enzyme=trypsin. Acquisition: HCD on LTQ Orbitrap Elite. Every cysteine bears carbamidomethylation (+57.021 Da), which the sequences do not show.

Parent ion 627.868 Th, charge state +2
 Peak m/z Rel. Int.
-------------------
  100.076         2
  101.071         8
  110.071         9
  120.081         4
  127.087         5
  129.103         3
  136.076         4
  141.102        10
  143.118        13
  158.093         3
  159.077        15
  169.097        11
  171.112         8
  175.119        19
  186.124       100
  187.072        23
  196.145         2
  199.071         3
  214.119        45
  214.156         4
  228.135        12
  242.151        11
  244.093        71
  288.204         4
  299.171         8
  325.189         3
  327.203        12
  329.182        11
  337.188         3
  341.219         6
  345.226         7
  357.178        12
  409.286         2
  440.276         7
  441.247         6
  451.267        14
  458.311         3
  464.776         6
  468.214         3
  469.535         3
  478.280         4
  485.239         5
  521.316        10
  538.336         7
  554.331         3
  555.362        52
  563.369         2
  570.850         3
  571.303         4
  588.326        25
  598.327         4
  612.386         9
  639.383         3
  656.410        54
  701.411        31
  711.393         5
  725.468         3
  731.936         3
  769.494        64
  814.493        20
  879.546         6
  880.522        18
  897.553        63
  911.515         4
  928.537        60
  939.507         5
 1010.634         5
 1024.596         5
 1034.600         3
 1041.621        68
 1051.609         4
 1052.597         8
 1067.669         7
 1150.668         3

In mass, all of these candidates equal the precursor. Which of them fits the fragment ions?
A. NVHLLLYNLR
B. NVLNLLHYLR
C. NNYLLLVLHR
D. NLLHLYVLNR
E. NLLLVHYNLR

B fits best. Looking at matched b and y ions, we get 6 for A, 15 for B, 2 for C, 5 for D and 5 for E.

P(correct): 0.99
Explained peaks:
m/z 175.119: y1
m/z 288.204: y2
m/z 451.267: y3
m/z 588.326: y4
m/z 701.411: y5
m/z 814.493: y6
m/z 928.537: y7
m/z 464.776: y7²⁺
m/z 1041.621: y8
m/z 521.316: y8²⁺
m/z 570.850: y9²⁺
m/z 214.119: b2
m/z 327.203: b3
m/z 441.247: b4
m/z 554.331: b5
m/z 158.093: y1-NH3
m/z 571.303: y4-NH3
m/z 911.515: y7-NH3
m/z 1024.596: y8-NH3
m/z 186.124: a2
m/z 228.135: int. LN
m/z 341.219: int. LNL
m/z 478.280: int. NLLH
m/z 110.071: imm(H)
m/z 136.076: imm(Y)